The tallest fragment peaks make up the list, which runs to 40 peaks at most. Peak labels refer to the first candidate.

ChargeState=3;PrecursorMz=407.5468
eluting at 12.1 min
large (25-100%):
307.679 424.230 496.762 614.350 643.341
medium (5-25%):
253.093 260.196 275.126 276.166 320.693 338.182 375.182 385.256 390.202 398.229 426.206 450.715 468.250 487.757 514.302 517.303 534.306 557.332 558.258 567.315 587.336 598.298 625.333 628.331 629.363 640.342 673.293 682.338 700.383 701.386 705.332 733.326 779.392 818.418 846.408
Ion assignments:
260.196,y2
567.315,y5
682.338,y6
779.392,y7
390.202,y7++
468.250,y8++
496.762,y9++
487.757,y9-H2O++
424.230,b4-H2O
426.206,internal GRPD
Best match: EVGRPDGSYIK
Estimated confidence: near certain
Matched intensity: 37%
Protein: Large ribosomal subunit protein uL14 (rplN, Q1D765)
Position in protein: 68-78
Taxon: Myxococcus xanthus
Precursor neutral mass: 1219.619 Da
Order not fixed by the main ion series: E1-V2, G7-Y9, I10-K11

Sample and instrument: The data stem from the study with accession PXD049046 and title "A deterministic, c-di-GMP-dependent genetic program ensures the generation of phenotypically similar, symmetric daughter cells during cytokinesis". Sample from Myxococcus xanthus. The sample: material: cells; treatment: biotin 100 µM and cephalexin 35 µg/ml; time: 4 h; medium: 1% CTT liquid medium; extract: streptavidin enrichment of biotinylated proteins, on-bead tryptic digest. Digest: trypsin. Instrument and fragmentation method: Orbitrap Exploris 480, HCD.